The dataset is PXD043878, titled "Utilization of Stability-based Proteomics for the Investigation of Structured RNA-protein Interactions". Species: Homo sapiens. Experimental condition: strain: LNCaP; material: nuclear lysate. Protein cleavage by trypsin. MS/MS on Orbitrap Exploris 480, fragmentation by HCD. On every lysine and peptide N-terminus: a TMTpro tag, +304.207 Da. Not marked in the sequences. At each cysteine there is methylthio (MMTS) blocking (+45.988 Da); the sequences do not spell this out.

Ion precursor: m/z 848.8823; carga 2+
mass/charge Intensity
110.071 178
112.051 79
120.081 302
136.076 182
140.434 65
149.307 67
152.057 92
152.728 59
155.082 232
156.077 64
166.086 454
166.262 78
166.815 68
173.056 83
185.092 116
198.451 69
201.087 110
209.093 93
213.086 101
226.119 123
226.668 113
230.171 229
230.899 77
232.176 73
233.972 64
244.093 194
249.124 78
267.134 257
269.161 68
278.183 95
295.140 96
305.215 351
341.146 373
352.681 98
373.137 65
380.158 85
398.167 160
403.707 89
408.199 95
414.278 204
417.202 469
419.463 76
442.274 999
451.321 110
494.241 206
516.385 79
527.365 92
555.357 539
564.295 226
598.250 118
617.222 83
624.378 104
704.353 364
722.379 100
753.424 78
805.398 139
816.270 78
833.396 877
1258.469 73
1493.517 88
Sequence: HLCEPGADGAETF (confident)
Formula: C66[13C]7H110N16[15N]2O24S2 | Observed mass: 1695.750 Da
Matched peaks:
m/z 110.071: imm. H
m/z 120.081: imm. F
m/z 155.082: int PG
m/z 166.086: y1
m/z 173.056: int DG
m/z 201.087: int AE
m/z 226.119: int PGA
m/z 244.093: int GAD
m/z 249.124: y2-H2O
m/z 267.134: y2
m/z 305.215: cleaved tag
m/z 341.146: int PGAD
m/z 373.137: int DGAE
m/z 398.167: int PGADG
m/z 414.278: a1
m/z 442.274: b1
m/z 494.241: b6²⁺
m/z 527.365: a2
m/z 555.357: b2
m/z 704.353: b3
m/z 805.398: a4
m/z 833.396: b4